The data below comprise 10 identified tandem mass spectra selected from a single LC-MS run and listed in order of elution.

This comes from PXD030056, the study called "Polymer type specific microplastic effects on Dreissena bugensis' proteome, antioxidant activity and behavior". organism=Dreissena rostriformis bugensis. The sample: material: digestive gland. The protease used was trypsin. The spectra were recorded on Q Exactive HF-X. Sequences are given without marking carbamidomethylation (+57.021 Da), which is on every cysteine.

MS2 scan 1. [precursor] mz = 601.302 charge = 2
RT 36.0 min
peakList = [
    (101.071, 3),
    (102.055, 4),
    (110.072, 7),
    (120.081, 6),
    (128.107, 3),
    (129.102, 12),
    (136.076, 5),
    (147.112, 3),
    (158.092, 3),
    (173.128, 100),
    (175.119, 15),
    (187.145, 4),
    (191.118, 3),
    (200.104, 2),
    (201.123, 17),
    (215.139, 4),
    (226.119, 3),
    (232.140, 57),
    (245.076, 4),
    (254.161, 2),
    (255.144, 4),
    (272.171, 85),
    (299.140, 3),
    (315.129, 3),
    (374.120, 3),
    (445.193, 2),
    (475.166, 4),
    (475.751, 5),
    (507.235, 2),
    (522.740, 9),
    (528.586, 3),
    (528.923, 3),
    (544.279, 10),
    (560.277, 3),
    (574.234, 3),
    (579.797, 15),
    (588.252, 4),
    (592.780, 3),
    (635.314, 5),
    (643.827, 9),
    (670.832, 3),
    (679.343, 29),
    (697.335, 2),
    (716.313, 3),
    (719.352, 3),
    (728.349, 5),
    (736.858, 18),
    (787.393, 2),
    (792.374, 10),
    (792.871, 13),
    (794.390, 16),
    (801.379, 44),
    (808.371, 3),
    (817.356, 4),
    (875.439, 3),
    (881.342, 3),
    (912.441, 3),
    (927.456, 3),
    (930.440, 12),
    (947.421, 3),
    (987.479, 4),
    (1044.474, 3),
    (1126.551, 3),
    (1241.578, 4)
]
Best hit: ITDEEVKDPR
Probability: 90%
Neutral mass: 1200.589 Da
Residues whose order the peaks leave open: I1-T2, D3-E5, V6-D8
Annotation:
| m/z | ion |
|---|---|
| 102.055 | immonium E |
| 158.092 | y(1)-17 |
| 175.119 | y(1) |
| 187.145 | a(2) |
| 215.139 | b(2) |
| 254.161 | y(2)-18 |
| 255.144 | y(2)-17 |
| 272.171 | y(2) |
| 374.120 | DEE internal |
| 475.166 | TDEE internal |
| 588.252 | b(5) |
| 930.440 | b(8) |
| 987.479 | y(8) |

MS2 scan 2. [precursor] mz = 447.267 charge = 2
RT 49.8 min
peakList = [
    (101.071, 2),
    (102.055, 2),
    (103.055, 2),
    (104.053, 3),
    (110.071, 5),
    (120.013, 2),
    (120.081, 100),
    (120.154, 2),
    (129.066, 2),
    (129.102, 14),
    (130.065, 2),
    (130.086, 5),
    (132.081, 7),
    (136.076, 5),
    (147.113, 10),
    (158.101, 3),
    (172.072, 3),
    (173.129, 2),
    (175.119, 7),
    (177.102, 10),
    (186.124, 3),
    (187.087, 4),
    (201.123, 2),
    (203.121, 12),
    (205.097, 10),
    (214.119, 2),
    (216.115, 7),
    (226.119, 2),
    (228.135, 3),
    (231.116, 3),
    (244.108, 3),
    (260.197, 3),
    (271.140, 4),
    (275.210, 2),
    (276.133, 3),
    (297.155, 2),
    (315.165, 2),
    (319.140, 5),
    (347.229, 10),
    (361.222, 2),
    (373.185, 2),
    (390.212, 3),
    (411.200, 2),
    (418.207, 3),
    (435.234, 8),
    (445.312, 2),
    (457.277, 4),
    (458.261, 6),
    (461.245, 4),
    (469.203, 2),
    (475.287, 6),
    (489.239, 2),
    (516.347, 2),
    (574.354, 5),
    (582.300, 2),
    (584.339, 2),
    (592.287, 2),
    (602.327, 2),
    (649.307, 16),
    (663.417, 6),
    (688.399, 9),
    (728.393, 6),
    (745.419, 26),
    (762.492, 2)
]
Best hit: MVFAGIKK
Probability: 99%
Neutral mass: 892.519 Da
Residues whose order the peaks leave open: G5-I6
Annotation:
| m/z | ion |
|---|---|
| 104.053 | immonium M |
| 120.081 | immonium F |
| 129.102 | y(1)-18 |
| 130.086 | y(1)-17 |
| 147.113 | y(1) |
| 203.121 | a(2) |
| 231.116 | b(2) |
| 275.210 | y(2) |
| 276.133 | FAG internal |
| 445.312 | y(4) |
| 516.347 | y(5) |
| 663.417 | y(6) |
| 762.492 | y(7) |

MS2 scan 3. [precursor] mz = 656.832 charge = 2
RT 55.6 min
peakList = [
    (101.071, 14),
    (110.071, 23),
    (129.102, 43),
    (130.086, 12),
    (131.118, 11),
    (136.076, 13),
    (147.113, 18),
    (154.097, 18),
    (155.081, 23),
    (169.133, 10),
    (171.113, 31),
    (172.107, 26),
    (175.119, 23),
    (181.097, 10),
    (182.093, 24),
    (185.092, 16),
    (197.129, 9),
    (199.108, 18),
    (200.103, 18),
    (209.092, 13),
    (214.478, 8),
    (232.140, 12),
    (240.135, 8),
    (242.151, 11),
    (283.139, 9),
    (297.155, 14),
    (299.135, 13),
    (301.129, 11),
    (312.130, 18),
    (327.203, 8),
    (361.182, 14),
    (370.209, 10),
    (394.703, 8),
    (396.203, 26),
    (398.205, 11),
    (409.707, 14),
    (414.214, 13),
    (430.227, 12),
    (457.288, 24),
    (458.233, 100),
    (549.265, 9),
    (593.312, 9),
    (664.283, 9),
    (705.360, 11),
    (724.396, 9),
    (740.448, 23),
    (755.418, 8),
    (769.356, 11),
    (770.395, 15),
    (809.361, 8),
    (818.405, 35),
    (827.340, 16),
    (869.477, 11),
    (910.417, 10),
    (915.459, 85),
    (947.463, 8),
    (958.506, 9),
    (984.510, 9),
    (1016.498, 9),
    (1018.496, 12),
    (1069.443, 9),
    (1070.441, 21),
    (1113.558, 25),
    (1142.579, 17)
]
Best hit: QAPTPPTAAAMEK
Probability: 99%
Neutral mass: 1311.649 Da
Residues whose order the peaks leave open: Q1-A2, T7-A8, A9-E12
Annotation:
| m/z | ion |
|---|---|
| 101.071 | a(1) |
| 129.102 | y(1)-18 |
| 130.086 | y(1)-17 |
| 147.113 | y(1) |
| 172.107 | a(2) |
| 182.093 | b(2)-18 |
| 200.103 | b(2) |
| 297.155 | b(3) |
| 361.182 | y(7)^2 |
| 370.209 | a(4) |
| 398.205 | b(4) |
| 409.707 | y(8)^2 |
| 458.233 | y(9)^2 |
| 549.265 | y(5) |
| 818.405 | y(8) |
| 915.459 | y(9) |
| 1016.498 | y(10) |
| 1113.558 | y(11) |

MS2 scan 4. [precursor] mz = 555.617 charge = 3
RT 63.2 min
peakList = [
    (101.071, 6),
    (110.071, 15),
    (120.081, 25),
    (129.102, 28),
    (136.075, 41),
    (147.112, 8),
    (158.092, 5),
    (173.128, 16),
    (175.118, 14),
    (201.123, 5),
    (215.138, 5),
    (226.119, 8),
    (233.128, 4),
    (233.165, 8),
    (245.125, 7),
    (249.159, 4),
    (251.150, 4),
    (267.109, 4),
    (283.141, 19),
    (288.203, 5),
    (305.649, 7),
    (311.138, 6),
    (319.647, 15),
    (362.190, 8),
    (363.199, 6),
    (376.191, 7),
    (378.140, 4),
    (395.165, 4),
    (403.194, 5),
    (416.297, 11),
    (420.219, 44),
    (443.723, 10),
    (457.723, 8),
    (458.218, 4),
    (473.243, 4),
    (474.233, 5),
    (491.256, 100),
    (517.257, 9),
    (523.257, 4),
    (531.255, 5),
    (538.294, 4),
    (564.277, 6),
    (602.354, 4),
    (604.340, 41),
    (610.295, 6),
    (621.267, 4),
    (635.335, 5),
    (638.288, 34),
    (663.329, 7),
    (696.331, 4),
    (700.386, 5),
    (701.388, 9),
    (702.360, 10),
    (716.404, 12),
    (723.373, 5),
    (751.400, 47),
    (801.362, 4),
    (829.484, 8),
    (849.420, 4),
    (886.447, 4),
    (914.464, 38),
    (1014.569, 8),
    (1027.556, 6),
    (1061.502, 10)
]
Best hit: DKQEHIYFIAGTSR
Probability: 98%
Neutral mass: 1663.829 Da
Residues whose order the peaks leave open: D1-H5, T12-S13
Annotation:
| m/z | ion |
|---|---|
| 101.071 | immonium Q |
| 110.071 | immonium H |
| 120.081 | immonium F |
| 136.075 | immonium Y |
| 158.092 | y(1)-17 |
| 175.118 | y(1) |
| 226.119 | b(2)-18 |
| 245.125 | y(2)-17 |
| 251.150 | HI internal |
| 267.109 | EH internal |
| 311.138 | b(5)-17^2 |
| 319.647 | b(5)^2 |
| 363.199 | y(3) |
| 376.191 | b(6)^2 |
| 395.165 | QEH internal |
| 403.194 | y(4)-17 |
| 420.219 | y(4) |
| 457.723 | b(7)^2 |
| 473.243 | y(5)-18 |
| 474.233 | y(5)-17 |
| 491.256 | y(5) |
| 523.257 | KQEH internal |
| 531.255 | b(8)^2 |
| 604.340 | y(6) |
| 610.295 | a(5) |
| 621.267 | b(5)-17 |
| 638.288 | b(5) |
| 914.464 | y(8) |
| 1027.556 | y(9) |
| 1061.502 | b(8) |

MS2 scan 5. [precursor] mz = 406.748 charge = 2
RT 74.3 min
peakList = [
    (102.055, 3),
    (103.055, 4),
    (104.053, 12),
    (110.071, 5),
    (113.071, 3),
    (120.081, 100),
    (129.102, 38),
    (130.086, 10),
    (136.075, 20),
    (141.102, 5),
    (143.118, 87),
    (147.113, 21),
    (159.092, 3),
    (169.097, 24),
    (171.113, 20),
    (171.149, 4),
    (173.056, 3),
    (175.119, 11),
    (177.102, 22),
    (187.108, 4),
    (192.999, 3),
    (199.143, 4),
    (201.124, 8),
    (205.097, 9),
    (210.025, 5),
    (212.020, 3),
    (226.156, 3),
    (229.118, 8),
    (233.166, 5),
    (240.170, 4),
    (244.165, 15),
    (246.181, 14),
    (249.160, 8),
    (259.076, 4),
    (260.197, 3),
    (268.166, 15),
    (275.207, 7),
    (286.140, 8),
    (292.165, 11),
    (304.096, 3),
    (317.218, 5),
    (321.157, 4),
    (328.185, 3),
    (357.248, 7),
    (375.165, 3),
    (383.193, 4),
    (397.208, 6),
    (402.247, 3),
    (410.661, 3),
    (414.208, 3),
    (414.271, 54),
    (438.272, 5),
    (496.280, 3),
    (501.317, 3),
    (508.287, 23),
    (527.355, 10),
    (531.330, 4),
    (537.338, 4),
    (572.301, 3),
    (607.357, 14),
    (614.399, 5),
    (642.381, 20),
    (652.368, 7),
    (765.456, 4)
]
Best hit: GLDIPAVK
Probability: 99%
Neutral mass: 811.481 Da
Residues whose order the peaks leave open: G1-L2
Annotation:
| m/z | ion |
|---|---|
| 129.102 | y(1)-18 |
| 130.086 | y(1)-17 |
| 143.118 | a(2) |
| 147.113 | y(1) |
| 171.113 | b(2) |
| 246.181 | y(2) |
| 268.166 | PAV internal |
| 286.140 | b(3) |
| 317.218 | y(3) |
| 397.208 | DIPA internal |
| 414.271 | y(4) |
| 496.280 | b(5) |
| 527.355 | y(5) |
| 642.381 | y(6) |

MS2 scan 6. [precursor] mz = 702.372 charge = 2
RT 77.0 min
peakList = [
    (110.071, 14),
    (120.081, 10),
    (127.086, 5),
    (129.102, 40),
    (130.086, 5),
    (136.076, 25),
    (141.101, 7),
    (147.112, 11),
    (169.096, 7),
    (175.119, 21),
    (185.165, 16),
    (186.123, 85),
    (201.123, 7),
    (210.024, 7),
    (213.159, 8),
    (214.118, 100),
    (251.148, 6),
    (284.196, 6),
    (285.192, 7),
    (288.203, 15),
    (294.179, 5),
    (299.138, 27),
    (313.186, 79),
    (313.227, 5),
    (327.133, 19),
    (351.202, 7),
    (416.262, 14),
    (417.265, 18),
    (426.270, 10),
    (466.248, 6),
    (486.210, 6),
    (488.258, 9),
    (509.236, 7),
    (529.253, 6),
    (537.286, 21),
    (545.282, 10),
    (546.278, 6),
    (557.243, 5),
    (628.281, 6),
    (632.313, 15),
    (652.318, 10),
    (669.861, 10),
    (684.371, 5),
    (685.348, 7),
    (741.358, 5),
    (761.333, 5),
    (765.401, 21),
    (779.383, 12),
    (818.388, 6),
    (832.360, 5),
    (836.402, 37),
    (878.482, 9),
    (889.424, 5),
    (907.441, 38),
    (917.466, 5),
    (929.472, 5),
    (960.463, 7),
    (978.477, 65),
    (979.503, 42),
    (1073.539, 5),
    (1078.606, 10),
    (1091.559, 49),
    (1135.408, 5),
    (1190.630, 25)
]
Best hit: NVVIAAGFSGHGFK
Probability: 99%
Neutral mass: 1402.729 Da
Residues whose order the peaks leave open: N1-V2
Annotation:
| m/z | ion |
|---|---|
| 110.071 | immonium H |
| 120.081 | immonium F |
| 129.102 | y(1)-18 |
| 130.086 | y(1)-17 |
| 147.112 | y(1) |
| 185.165 | VI-28 internal |
| 186.123 | a(2) |
| 213.159 | VI internal |
| 214.118 | b(2) |
| 284.196 | VIA internal |
| 285.192 | a(3) |
| 294.179 | y(2) |
| 313.186 | b(3) |
| 351.202 | y(3) |
| 426.270 | b(4) |
| 488.258 | y(4) |
| 545.282 | y(5) |
| 546.278 | y(11)^2 |
| 632.313 | y(6) |
| 779.383 | y(7) |
| 818.388 | y(8)-18 |
| 836.402 | y(8) |
| 889.424 | y(9)-18 |
| 907.441 | y(9) |
| 960.463 | y(10)-18 |
| 978.477 | y(10) |
| 1091.559 | y(11) |
| 1190.630 | y(12) |
Probable second peptide in the scan: YYVTIIDAPGHR, charge 2, m/z 702.87; its peaks: y(1) 175.119, b(2) 327.133, y(4) 466.248, y(5) 537.286, y(6) 652.318, y(7) 765.401, y(8) 878.482

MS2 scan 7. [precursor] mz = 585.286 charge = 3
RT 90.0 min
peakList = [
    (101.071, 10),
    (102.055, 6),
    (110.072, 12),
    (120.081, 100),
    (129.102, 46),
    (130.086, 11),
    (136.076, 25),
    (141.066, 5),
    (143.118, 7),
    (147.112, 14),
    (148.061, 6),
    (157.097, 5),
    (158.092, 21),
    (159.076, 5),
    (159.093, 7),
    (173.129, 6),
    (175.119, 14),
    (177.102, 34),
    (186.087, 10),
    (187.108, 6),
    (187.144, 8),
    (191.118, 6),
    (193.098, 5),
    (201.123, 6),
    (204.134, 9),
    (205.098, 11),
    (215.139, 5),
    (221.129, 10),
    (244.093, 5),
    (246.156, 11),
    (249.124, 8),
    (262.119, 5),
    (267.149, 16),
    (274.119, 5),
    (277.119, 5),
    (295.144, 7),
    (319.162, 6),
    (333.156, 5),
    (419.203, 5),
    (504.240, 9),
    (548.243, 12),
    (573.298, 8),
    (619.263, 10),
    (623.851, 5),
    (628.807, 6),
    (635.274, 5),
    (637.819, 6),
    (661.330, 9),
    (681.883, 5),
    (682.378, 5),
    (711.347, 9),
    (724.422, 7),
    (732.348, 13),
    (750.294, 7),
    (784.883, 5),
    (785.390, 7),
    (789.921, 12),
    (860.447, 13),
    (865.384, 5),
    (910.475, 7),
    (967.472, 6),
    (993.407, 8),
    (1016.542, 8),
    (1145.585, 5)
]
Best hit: NAFFEEGVKLDEEAR
Probability: 99%
Neutral mass: 1752.836 Da
Residues whose order the peaks leave open: N1-A2, G7-V8
Annotation:
| m/z | ion |
|---|---|
| 102.055 | immonium E |
| 120.081 | immonium F |
| 158.092 | a(2) |
| 175.119 | y(1) |
| 186.087 | b(2) |
| 246.156 | y(2) |
| 333.156 | b(3) |
| 504.240 | y(4) |
| 573.298 | y(10)^2 |
| 619.263 | y(5) |
| 628.807 | y(11)-18^2 |
| 637.819 | y(11)^2 |
| 711.347 | y(12)^2 |
| 732.348 | y(6) |
| 784.883 | y(13)^2 |
| 785.390 | y(13)^2 isotope |
| 860.447 | y(7) |
| 1016.542 | y(9) |
| 1145.585 | y(10) |

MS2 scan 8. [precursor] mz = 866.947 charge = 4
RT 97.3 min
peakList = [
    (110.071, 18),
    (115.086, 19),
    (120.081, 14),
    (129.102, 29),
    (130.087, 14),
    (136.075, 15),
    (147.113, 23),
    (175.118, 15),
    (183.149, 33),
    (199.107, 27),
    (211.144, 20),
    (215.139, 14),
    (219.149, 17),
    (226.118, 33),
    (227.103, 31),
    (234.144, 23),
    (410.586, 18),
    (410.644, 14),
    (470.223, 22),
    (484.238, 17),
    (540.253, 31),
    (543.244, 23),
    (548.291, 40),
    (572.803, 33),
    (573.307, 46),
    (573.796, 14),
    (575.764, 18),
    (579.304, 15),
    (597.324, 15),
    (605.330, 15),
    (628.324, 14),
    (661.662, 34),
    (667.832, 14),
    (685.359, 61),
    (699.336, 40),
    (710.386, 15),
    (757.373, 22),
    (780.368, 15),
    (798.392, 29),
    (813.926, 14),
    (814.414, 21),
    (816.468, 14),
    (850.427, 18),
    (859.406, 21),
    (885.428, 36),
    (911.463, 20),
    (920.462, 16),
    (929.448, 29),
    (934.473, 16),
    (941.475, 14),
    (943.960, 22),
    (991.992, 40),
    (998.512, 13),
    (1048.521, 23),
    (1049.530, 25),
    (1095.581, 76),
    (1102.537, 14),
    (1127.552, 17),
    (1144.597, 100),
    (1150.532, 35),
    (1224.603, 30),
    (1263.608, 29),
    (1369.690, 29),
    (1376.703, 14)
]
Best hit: IPEGSIILLHACAHNPTGVDPQPEQWKEISK
Probability: 90%
Neutral mass: 3463.759 Da
Residues whose order the peaks leave open: I1-P2, E3-S5, I7-N15, P16-G18, V19-D20, P21-Q22, P23-I29
Annotation:
| m/z | ion |
|---|---|
| 110.071 | immonium H |
| 129.102 | y(1)-18 |
| 130.087 | y(1)-17 |
| 147.113 | y(1) |
| 183.149 | a(2) |
| 211.144 | b(2) |
| 234.144 | y(2) |
| 470.223 | PTGVD internal |
| 484.238 | b(5) |
| 572.803 | y(9)^2 |
| 573.307 | y(9)^2 isotope |
| 579.304 | b(6)-18 |
| 597.324 | b(6) |
| 628.324 | y(10)-17^2 |
| 685.359 | y(11)^2 |
| 813.926 | b(15)^2 |
| 814.414 | y(29)^4 |
| 911.463 | y(16)-17^2 |
| 941.475 | b(18)^2 |
| 1048.521 | b(20)^2 |
| 1144.597 | y(9) |
| 1369.690 | y(11) |

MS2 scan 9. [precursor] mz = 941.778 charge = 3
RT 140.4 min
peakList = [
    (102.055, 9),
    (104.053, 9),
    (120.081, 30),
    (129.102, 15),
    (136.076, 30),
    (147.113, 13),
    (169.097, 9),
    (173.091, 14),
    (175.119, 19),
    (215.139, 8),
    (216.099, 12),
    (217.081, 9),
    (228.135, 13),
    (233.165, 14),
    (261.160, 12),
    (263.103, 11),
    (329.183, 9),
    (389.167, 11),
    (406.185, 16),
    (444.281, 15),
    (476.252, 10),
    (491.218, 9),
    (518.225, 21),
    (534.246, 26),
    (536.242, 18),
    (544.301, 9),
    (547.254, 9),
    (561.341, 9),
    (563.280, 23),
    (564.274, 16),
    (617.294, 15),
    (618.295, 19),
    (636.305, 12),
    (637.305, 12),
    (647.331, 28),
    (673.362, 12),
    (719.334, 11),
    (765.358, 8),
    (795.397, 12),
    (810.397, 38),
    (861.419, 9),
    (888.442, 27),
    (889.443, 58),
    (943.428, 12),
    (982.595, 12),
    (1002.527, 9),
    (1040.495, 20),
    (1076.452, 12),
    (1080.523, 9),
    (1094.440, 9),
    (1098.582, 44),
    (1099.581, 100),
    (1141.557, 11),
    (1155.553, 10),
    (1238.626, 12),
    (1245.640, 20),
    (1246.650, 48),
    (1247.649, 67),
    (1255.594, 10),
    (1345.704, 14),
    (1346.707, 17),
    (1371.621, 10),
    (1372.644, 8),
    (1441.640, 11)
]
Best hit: IFTNITPAMTYEGENTVMYLQCAR
Probability: 90%
Neutral mass: 2822.312 Da
Residues whose order the peaks leave open: I1-F2, T3-N4, I5-E12, G13-E14, V17-M18, C22-A23
Annotation:
| m/z | ion |
|---|---|
| 102.055 | immonium E |
| 104.053 | immonium M |
| 120.081 | immonium F |
| 136.076 | immonium Y |
| 175.119 | y(1) |
| 233.165 | a(2) |
| 261.160 | b(2) |
| 329.183 | TNI internal |
| 389.167 | y(3)-17 |
| 406.185 | y(3) |
| 476.252 | b(4) |
| 534.246 | y(4) |
| 647.331 | y(5) |
| 673.362 | b(6)-17 |
| 810.397 | y(6) |
| 1040.495 | y(8) |
| 1141.557 | y(9) |
| 1255.594 | y(10) |
| 1441.640 | y(12) |

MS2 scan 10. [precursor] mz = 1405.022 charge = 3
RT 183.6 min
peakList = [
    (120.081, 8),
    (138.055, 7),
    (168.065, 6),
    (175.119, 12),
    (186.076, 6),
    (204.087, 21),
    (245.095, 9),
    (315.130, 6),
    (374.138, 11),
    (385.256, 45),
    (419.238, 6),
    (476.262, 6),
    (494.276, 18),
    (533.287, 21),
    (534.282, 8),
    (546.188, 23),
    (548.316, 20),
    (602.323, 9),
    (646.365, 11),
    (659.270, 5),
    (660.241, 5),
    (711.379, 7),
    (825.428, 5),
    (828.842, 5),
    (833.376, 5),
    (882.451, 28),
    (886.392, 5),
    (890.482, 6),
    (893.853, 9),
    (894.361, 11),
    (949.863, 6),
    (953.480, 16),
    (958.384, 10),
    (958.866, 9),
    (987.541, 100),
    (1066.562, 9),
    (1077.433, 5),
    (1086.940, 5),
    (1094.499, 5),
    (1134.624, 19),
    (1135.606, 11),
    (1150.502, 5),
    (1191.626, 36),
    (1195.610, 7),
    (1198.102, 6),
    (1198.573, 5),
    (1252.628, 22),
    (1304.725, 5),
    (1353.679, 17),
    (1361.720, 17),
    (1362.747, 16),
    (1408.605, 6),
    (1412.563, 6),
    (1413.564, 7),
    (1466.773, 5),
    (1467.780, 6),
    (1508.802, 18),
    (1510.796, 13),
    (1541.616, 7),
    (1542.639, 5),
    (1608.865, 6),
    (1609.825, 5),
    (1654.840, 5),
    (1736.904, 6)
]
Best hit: FINEAVM[Oxidation]CLQEGILANPM[Oxidation]EGDIGAVFGLGFPPFLGGPFR
Probability: 90%
Neutral mass: 4212.044 Da
Residues whose order the peaks leave open: F1-L9, Q10-G12, I13-V25, P32-F33, P37-F38
Annotation:
| m/z | ion |
|---|---|
| 120.081 | immonium F |
| 175.119 | y(1) |
| 315.130 | NEA internal |
| 374.138 | PM[Oxidation]E internal |
| 419.238 | y(3) |
| 476.262 | y(4) |
| 494.276 | y(9)^2 |
| 533.287 | y(5) |
| 546.188 | PM[Oxidation]EGD internal |
| 646.365 | y(6) |
| 659.270 | PM[Oxidation]EGDI internal |
| 890.482 | y(8) |
| 987.541 | y(9) |
| 1066.562 | y(21)-18^2 |
| 1094.499 | b(9) |
| 1134.624 | y(10) |
| 1191.626 | y(11) |
| 1304.725 | y(12) |
| 1361.720 | y(13) |
| 1408.605 | b(12) |
| 1508.802 | y(14) |